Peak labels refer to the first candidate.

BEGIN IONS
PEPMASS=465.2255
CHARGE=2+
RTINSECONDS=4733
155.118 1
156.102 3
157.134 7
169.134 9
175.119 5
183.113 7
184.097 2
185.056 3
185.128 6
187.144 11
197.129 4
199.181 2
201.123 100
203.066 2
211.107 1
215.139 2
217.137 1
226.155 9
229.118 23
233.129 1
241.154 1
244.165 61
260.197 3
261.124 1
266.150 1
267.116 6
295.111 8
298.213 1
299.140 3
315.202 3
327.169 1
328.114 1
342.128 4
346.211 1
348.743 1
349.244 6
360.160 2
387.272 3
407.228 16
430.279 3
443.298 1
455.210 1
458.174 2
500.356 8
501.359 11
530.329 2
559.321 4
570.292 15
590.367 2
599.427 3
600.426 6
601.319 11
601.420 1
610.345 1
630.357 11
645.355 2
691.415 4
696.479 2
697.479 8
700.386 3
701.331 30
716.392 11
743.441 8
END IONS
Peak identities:
244.165 y2
407.228 y3
570.292 y4
701.331 y5
229.118 b2
360.160 b3
226.155 y2-H2O
211.107 b2-H2O
201.123 a2
233.129 int(YP-CO)
261.124 int(YP)
267.116 int(MY-CO)
295.111 int(MY)
458.174 int(MYY)
Proposed peptide: DLMYYPK (high)
Mods: none
Formula: C44H64N8O12S
Error: +0.0 ppm
Source protein: Small ribosomal subunit protein uS14 (rpsZ, P0A4B1)
Apparently also in the isolation window: DDPVLIVR (2+), giving y1 175.119, b3 328.114, y3 387.272, y4 500.356, y5 599.427, y6 696.479

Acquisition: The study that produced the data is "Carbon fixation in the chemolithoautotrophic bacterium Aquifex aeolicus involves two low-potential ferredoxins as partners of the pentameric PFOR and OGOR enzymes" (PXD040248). The sample was obtained from Aquifex aeolicus. The sample: strain: VF5; material: cells; medium: SME mineral medium with thiosulfate under H2/CO2; time: late exponential phase; extract: total protein extract (5% SDS), S-Trap digestion. Proteins were proteolysed with trypsin. Precursors were fragmented using HCD; instrument: Q Exactive.